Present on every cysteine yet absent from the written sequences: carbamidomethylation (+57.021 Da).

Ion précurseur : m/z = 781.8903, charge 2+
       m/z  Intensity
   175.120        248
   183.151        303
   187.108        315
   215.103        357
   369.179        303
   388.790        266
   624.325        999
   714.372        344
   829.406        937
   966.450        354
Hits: {"DVTPIAHN[+0.9840]GCRPPK": "strong"}
PTMs: deamidation on N8
Chemical formula: C66H107N21O21S
Theoretical neutral mass: 1561.7671 Da
Matched intensity: 75%
Cleavages seen: 5 of 13
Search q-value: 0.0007
Observed mass: 1561.766 Da
Stretches of unproven order: D1-V2, P4-A6, G9-K14
What each peak is: 187.108 a2, 215.103 b2, 624.325 y11 2+, 714.372 y6, 829.406 y7, 966.450 y8

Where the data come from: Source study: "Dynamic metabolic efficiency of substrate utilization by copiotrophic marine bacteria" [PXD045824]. Species in the dataset: Alteromonas macleodii and Ruegeria pomeroyi DSS-3. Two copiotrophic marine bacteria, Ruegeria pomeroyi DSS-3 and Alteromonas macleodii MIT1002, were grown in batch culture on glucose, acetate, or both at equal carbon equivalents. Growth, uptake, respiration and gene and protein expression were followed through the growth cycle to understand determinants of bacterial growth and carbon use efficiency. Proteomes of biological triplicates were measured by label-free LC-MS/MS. Experimental condition: strain: DSS-3; material: cells; medium: acetate. Enzyme: trypsin. Tandem mass spectra were obtained on Orbitrap Fusion.